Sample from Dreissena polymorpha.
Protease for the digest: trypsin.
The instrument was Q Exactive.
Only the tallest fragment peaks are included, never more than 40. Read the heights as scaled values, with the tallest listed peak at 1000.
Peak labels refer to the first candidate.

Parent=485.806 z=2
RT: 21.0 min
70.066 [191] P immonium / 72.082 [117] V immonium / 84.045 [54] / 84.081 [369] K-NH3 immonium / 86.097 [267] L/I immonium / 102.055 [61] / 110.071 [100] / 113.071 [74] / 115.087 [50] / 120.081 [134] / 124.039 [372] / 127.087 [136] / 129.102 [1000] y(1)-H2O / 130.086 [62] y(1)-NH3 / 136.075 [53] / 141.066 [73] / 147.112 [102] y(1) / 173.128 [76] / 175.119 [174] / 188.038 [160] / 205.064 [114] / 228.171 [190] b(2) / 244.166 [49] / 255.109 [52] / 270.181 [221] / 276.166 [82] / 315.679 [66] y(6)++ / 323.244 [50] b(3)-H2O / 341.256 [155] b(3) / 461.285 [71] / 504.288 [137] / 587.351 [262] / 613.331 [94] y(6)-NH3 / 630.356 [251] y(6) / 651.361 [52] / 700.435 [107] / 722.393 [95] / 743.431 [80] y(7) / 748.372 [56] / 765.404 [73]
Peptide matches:
#1 VKLPSGAK[Carbamyl]K (doubtful)
Observed mass: 969.597 Da